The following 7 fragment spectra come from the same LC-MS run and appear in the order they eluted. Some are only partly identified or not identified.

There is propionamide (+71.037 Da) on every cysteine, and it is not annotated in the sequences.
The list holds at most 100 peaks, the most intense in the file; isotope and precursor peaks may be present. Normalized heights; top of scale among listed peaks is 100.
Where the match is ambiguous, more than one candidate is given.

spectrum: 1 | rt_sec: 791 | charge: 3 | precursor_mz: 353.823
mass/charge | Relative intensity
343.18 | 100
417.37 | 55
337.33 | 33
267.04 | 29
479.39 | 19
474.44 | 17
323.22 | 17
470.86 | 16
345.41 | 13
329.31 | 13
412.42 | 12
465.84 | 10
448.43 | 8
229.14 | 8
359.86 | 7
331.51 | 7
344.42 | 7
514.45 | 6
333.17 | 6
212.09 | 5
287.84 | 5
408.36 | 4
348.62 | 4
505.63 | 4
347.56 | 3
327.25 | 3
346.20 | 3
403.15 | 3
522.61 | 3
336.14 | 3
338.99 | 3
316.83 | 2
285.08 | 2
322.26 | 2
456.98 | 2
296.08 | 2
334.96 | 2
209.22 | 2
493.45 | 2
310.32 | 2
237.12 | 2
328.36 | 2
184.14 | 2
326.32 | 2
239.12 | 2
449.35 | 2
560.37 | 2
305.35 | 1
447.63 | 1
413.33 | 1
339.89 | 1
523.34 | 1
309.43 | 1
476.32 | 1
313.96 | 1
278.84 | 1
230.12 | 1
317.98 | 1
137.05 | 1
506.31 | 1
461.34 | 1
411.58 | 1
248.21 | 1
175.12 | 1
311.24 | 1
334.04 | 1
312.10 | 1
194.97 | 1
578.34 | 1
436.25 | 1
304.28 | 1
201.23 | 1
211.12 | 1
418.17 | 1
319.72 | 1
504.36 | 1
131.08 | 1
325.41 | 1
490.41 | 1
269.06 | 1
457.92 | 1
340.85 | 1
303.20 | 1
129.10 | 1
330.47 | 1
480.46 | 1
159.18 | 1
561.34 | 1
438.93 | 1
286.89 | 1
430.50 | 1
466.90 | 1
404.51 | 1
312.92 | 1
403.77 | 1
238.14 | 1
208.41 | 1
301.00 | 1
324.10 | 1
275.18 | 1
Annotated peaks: none made
Leading candidate: no reliable match

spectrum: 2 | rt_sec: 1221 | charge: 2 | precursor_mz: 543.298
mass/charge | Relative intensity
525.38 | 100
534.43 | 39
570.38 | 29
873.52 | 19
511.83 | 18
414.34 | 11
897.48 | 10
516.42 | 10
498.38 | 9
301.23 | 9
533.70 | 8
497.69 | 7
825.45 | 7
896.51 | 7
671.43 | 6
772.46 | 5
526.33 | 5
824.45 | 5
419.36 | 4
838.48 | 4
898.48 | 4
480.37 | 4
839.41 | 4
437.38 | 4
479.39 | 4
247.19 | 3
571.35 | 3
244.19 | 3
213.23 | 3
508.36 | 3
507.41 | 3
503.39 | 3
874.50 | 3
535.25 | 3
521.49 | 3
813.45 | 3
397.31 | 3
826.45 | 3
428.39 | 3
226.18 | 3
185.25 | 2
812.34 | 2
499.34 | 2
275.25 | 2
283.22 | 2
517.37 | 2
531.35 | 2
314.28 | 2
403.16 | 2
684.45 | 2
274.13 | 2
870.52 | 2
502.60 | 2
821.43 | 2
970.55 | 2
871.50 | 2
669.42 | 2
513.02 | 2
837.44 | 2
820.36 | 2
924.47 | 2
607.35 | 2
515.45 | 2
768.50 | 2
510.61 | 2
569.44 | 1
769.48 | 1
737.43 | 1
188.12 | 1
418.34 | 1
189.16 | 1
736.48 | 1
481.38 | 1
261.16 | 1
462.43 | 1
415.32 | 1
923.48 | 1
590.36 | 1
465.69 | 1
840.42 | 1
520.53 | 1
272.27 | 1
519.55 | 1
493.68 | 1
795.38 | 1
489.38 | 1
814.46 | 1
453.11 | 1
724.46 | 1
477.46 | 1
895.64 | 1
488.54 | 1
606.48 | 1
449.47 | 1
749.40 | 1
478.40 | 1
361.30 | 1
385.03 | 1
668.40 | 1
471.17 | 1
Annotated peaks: 185.25 (a2), 213.23 (b2), 314.28 (b3), 397.31 (b4-H2O), 437.38 (y8²⁺), 498.38 (b5-H2O), 499.34 (b5-H2O isotope), 516.42 (b5), 517.37 (b5 isotope), 534.43 (precursor-H2O²⁺), 570.38 (y5), 571.35 (y5 isotope), 671.43 (y6), 772.46 (y7), 873.52 (y8), 874.50 (y8 isotope)
Leading candidate: VITTTPSNPR (50%)

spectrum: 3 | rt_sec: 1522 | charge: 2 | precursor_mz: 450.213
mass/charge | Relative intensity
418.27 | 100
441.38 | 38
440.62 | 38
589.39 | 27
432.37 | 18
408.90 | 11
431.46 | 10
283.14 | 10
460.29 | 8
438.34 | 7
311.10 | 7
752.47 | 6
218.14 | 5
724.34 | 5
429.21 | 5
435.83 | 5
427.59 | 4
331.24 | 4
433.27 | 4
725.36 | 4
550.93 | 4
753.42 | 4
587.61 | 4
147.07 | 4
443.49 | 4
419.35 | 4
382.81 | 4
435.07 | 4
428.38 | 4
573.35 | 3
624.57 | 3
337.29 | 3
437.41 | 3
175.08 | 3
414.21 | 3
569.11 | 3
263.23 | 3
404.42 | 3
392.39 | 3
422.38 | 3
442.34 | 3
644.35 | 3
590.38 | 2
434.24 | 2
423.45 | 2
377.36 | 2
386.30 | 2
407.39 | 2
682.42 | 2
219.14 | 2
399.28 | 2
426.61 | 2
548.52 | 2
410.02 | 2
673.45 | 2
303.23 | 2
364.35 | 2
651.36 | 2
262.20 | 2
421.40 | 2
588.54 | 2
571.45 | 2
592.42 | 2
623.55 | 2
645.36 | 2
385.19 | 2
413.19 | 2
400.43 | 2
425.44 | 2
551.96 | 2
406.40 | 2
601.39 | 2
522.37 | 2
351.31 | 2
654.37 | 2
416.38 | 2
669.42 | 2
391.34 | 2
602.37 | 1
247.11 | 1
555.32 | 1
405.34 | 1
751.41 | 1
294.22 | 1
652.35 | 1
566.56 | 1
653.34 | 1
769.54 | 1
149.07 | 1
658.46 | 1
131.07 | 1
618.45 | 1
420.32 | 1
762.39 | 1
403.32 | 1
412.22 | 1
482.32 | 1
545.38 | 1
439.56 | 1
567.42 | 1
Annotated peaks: 147.07 (y1), 218.14 (y2), 283.14 (a2), 311.10 (b2), 331.24 (y3), 441.38 (precursor-H2O²⁺), 460.29 (y4), 569.11 (b4), 589.39 (y5), 590.38 (y5 isotope), 682.42 (b5), 752.47 (y6)
Leading candidate: M(+15.99)YEELAK (99%)
Formula: C39H62N8O14S

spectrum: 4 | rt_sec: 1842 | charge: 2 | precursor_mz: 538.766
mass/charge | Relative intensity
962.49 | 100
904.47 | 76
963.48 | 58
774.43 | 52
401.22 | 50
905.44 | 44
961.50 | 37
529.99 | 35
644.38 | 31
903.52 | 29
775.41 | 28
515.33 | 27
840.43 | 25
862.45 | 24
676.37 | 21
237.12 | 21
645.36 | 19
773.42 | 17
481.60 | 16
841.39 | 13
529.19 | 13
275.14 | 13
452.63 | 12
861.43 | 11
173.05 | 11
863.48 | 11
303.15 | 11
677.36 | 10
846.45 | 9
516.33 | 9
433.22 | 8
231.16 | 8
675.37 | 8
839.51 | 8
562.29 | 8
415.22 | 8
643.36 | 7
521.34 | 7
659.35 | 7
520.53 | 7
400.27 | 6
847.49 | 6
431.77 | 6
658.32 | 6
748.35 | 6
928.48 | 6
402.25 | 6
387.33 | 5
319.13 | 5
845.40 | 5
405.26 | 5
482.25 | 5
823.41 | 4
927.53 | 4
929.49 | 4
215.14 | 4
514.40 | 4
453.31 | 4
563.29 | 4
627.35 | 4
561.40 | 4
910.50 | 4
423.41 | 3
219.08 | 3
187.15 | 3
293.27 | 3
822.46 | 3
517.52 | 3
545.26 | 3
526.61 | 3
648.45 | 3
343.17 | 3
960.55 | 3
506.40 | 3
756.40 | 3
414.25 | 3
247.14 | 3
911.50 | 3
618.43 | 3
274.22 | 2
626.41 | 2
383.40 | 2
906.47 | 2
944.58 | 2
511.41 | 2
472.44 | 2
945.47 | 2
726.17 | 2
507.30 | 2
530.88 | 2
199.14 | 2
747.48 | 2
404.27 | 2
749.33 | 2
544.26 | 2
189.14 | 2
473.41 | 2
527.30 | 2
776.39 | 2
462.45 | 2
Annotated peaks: none made
Leading candidate: no peptide assigned

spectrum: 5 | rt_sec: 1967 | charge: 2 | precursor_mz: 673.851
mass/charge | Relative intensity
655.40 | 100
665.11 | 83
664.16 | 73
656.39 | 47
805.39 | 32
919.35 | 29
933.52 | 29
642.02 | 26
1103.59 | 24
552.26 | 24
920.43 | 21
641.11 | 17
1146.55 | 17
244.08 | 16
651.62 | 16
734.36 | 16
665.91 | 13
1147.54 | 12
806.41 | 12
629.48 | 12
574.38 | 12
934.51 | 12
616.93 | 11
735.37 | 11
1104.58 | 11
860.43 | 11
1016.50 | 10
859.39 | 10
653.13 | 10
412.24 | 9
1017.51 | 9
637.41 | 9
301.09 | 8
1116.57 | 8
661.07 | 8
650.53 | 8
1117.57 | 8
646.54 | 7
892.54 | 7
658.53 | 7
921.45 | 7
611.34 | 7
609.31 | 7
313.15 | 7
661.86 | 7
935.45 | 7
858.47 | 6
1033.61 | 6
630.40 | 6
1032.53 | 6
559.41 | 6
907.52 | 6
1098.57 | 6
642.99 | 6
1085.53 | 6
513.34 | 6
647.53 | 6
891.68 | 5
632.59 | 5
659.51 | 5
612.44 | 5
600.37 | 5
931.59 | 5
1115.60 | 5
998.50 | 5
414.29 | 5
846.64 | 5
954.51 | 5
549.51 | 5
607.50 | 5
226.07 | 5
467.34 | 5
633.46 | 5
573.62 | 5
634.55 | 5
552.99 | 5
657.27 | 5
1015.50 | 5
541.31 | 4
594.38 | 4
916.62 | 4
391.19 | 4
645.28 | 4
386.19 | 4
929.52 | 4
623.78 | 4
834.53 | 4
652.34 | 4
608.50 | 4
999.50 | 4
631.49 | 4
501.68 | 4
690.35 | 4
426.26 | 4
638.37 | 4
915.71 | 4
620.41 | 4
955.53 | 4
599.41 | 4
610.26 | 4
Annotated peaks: 244.08 (b2 or y2), 301.09 (b3), 386.19 (a4), 412.24 (y4), 414.29 (b4), 513.34 (y5), 552.26 (y10²⁺ or b10²⁺), 616.93 (y11²⁺), 665.11 (precursor-H2O²⁺), 805.39 (y7), 806.41 (y7 isotope), 834.53 (b7), 933.52 (y8), 934.51 (y8 isotope), 935.45 (b8), 1015.50 (b9-NH3), 1032.53 (b9), 1103.59 (y10), 1104.58 (y10 isotope)
Leading candidate: NEGIKEYTPAPK (99%)
Formula: C60H95N15O20

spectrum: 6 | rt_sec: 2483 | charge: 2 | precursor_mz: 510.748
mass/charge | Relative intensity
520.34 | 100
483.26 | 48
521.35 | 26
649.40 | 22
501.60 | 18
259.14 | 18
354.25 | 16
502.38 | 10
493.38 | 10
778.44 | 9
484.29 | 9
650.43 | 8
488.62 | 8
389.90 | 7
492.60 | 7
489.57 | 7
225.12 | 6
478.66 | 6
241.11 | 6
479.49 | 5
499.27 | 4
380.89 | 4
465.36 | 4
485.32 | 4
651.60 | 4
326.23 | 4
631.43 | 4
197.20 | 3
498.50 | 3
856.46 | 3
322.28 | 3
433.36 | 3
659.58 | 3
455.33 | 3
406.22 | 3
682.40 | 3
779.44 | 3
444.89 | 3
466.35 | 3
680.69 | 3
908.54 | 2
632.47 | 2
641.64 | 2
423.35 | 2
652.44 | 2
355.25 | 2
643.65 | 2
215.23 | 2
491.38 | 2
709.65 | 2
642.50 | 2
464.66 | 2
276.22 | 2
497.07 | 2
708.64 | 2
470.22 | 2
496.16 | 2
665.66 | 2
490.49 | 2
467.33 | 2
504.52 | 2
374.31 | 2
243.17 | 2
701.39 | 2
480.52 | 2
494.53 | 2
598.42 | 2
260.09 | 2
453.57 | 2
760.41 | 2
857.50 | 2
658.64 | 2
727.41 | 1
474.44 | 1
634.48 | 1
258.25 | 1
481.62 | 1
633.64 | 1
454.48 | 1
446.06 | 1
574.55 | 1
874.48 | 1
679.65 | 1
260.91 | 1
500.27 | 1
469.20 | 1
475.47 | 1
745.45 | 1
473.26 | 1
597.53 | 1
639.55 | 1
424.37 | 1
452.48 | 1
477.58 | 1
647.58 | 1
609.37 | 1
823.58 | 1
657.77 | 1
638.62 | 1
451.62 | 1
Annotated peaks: 215.23 (a2), 225.12 (b2-H2O), 259.14 (y2-NH3), 354.25 (b3-H2O), 355.25 (b3-H2O isotope), 406.22 (y3-NH3), 423.35 (y3), 483.26 (b4-H2O), 484.29 (b4-H2O isotope), 520.34 (y4), 521.35 (y4 isotope), 631.43 (y5-H2O), 649.40 (y5), 650.43 (y5 isotope), 778.44 (y6), 779.44 (y6 isotope), 856.46 (b7-H2O), 857.50 (b7-H2O isotope)
Leading candidate: ELEEPFEK (99%)
Formula: C46H69N9O17

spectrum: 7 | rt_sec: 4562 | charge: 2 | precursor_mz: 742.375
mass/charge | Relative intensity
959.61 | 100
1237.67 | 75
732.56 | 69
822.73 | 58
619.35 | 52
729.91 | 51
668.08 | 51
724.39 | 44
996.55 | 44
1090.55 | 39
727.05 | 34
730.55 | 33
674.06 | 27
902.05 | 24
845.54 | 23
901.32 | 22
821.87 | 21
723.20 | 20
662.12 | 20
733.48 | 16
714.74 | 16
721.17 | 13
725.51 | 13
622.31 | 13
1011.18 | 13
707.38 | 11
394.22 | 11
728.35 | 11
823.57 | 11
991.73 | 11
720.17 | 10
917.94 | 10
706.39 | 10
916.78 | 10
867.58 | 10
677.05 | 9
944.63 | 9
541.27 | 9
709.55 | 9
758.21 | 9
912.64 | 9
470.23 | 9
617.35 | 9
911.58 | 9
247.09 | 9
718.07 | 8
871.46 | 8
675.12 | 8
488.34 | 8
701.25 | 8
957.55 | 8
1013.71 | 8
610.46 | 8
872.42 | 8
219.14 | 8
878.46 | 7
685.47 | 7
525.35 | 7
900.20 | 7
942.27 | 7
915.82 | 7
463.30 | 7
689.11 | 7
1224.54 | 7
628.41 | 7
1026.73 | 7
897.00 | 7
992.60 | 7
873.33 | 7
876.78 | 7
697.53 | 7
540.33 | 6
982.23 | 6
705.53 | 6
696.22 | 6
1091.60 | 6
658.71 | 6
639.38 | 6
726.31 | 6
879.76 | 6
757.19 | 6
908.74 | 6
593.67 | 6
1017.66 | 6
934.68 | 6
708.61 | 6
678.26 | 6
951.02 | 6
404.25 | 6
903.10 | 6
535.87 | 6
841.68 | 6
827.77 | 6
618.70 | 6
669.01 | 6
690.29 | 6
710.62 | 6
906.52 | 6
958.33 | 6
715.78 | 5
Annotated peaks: 219.14 (a2), 247.09 (b2), 394.22 (b3), 488.34 (y4), 525.35 (b4), 617.35 (y5), 619.35 (y10²⁺), 622.31 (b5-NH3), 639.38 (b5), 732.56 (y6), 845.54 (y7), 867.58 (b7), 959.61 (y8), 996.55 (b8), 1090.55 (y9), 1091.60 (y9 isotope), 1224.54 (b10), 1237.67 (y10)
Leading candidate: FVFMNIDEDIIK (99%)
Formula: C69H106N14O20S

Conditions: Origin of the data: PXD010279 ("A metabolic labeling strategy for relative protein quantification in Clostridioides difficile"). Sample from Clostridioides difficile 630. Digestion protease: trypsin. The mass spectrometer used was LTQ Orbitrap Velos, with CID as the fragmentation method. Expect fragment mass errors of up to 0.5 m/z.